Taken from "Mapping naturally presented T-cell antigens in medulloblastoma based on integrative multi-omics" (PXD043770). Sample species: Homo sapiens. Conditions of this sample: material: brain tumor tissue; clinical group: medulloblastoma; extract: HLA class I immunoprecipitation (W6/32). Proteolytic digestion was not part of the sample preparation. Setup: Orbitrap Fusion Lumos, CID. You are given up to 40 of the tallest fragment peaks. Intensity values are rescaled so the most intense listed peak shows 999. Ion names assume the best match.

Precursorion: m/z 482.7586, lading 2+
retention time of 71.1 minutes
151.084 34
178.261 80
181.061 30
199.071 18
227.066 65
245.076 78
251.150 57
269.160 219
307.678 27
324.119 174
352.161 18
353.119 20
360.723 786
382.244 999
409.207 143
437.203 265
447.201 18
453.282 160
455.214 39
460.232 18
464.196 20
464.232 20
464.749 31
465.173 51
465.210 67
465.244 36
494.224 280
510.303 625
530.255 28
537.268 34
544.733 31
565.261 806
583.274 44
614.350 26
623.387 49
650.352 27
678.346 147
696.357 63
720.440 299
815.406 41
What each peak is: y2 at 269.16 | y3 at 382.24 | y4 at 453.28 | y5 at 510.30 | y6 at 623.39 | y7 at 720.44 | y7²⁺ at 360.72 | b2 at 245.08 | b4 at 455.21 | b6 at 583.27 | b7 at 696.36 | y2-H2O at 251.15 | b2-H2O at 227.07 | b3-H2O at 324.12 | b4-H2O at 437.20 | b5-H2O at 494.22 | b6-H2O at 565.26 | b7-H2O at 678.35 | b8-H2O at 815.41
Candidate: EDPLGAIHL (confident, 99%)
Formula: C43H69N11O14
Monoisotopic mass: 963.5025 Da
Cleavages seen: 6 of 8
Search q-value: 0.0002
Protein: Pleckstrin (PLEK, P08567)
Organism: Homo sapiens
Neutral mass: 963.503 Da